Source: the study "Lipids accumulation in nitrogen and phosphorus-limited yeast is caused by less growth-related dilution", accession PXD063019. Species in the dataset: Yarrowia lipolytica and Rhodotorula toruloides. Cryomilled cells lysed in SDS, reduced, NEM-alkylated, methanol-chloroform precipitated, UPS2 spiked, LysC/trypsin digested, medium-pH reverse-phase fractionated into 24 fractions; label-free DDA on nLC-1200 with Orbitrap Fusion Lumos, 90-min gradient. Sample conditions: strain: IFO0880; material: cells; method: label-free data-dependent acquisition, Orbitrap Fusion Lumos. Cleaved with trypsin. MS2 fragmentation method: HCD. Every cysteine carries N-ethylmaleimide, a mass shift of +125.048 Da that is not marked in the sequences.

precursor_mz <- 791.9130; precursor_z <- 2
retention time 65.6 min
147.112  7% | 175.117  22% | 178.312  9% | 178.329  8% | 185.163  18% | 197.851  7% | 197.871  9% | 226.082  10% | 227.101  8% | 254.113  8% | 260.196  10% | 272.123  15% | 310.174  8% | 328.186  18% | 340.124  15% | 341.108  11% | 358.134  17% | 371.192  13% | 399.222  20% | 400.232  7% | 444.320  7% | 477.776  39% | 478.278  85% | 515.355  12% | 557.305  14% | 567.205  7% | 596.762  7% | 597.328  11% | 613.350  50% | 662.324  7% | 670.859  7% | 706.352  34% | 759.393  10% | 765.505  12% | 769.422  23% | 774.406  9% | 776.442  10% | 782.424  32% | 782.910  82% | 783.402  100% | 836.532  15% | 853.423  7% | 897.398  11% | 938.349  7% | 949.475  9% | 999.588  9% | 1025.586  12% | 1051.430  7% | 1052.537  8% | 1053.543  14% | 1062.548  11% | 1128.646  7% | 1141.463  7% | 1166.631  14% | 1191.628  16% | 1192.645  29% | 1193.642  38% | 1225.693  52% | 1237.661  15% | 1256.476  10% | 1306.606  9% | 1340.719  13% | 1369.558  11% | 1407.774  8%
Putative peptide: QNDPEYAHLAALLK (firm)
Modified residues: none | Precursor error: -2.3 ppm | Matched intensity: 43% | Bonds covered: 10 of 13 | Precursor neutral mass: 1581.811 Da | Order not shown by the fragments: Q1-N2, H8-L9, A11-L12
Peak assignments:
147.112  7% (y1+) | 175.117  22% (?) | 178.312  9% (?) | 178.329  8% (?) | 185.163  18% (?) | 197.851  7% (?) | 197.871  9% (?) | 226.082  10% (b2-NH3+) | 227.101  8% (int. PE) | 254.113  8% (?) | 260.196  10% (y2+) | 272.123  15% (?) | 310.174  8% (?) | 328.186  18% (?) | 340.124  15% (b3-H2O+) | 341.108  11% (b3-NH3+) | 358.134  17% (b3+) | 371.192  13% (?) | 399.222  20% (?) | 400.232  7% (?) | 444.320  7% (y4+) | 477.776  39% (?) | 478.278  85% (?) | 515.355  12% (y5+) | 557.305  14% (?) | 567.205  7% (b5-NH3+) | 596.762  7% (b11-H2O++) | 597.328  11% (?) | 613.350  50% (y11++) | 662.324  7% (b12++) | 670.859  7% (y12++) | 706.352  34% (?) | 759.393  10% (?) | 765.505  12% (y7+) | 769.422  23% (?) | 774.406  9% (?) | 776.442  10% (?) | 782.424  32% (?) | 782.910  82% (precursor-H2O++) | 783.402  100% (precursor-NH3++) | 836.532  15% (y8+) | 853.423  7% (?) | 897.398  11% (?) | 938.349  7% (b8-NH3+) | 949.475  9% (?) | 999.588  9% (y9+) | 1025.586  12% (?) | 1051.430  7% (b9-NH3+) | 1052.537  8% (?) | 1053.543  14% (?) | 1062.548  11% (?) | 1128.646  7% (y10+) | 1141.463  7% (?) | 1166.631  14% (?) | 1191.628  16% (?) | 1192.645  29% (?) | 1193.642  38% (?) | 1225.693  52% (y11+) | 1237.661  15% (?) | 1256.476  10% (?) | 1306.606  9% (b12-NH3+) | 1340.719  13% (y12+) | 1369.558  11% (?) | 1407.774  8% (?)